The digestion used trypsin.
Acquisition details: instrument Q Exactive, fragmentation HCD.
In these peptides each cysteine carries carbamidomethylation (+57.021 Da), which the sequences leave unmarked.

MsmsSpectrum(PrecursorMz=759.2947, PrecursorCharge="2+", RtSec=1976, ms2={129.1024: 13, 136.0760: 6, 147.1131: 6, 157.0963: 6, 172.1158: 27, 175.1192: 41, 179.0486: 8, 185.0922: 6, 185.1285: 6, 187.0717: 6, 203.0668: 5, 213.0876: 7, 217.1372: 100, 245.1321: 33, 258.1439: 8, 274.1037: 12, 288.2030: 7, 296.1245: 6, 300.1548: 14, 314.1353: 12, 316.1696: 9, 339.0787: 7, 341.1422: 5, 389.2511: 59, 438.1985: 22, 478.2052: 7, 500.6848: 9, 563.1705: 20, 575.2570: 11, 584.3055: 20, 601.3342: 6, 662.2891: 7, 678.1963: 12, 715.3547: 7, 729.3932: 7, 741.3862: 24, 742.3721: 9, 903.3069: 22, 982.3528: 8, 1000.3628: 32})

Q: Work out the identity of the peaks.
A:
m/z 179.05: y1
m/z 339.08: y2
m/z 563.17: y4
m/z 678.20: y5
m/z 903.31: y7
m/z 1000.36: y8
m/z 500.68: y8 2+
m/z 245.13: b2
m/z 316.17: b3
m/z 982.35: y8-H2O
m/z 217.14: a2
m/z 157.10: int(SP-CO)
m/z 185.09: int(SP)
m/z 185.13: int(LA)
m/z 187.07: int(AD)
m/z 203.07: int(DS)
m/z 274.10: int(ADS)
m/z 300.15: int(LAD)
m/z 438.20: int(PPQD)
m/z 478.21: int(PQDH)
m/z 575.26: int(PPQDH)
m/z 662.29: int(PPQDHS)

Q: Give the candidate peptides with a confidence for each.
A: MLADSPPQDHSCC (very high, 99%)

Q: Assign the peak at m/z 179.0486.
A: Identity of m/z 179.0486: y1 - the last residue (C), charge 1+.